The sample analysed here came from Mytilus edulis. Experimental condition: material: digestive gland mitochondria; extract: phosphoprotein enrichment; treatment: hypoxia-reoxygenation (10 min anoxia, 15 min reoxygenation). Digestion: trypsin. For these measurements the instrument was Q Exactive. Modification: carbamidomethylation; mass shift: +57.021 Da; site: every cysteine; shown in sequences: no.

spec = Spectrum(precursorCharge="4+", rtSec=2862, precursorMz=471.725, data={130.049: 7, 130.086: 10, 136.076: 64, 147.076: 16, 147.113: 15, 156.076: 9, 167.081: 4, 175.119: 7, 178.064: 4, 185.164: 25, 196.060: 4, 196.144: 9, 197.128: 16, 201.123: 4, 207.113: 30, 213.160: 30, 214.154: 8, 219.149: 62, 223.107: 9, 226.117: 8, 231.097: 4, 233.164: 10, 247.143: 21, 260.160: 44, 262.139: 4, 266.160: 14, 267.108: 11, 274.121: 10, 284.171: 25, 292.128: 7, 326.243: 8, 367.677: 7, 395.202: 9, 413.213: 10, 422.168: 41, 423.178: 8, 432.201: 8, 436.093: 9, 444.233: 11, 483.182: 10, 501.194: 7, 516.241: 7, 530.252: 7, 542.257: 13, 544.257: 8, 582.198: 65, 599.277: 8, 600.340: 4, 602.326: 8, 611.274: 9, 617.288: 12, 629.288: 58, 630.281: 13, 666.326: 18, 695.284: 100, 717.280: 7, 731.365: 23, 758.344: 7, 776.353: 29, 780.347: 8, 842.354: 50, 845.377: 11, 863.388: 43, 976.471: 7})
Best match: TNKADSYQISFSEEHK
Certainty: 99%
Calculated mass: 1882.8697 Da
Backbone bonds with an ion: 11 of 15
Taxon: Mytilus edulis
Stretches of unproven order: T1-D5
Ions assigned: y1-NH3 = 130.086, immonium Y = 136.076, y1 = 147.113, y3^2 = 207.113, y2-H2O = 266.160, y2 = 284.171, y3-H2O = 395.202, y3 = 413.213, y7^2 = 432.201, internal SEEH = 483.182, b5 = 530.252, y4 = 542.257, y9-NH3^2 = 544.257, b6-H2O = 599.277, y5-H2O = 611.274, b6 = 617.288, y5 = 629.288, y6-H2O = 758.344, y6 = 776.353, b7 = 780.347, y7-H2O = 845.377, y7 = 863.388, y8 = 976.471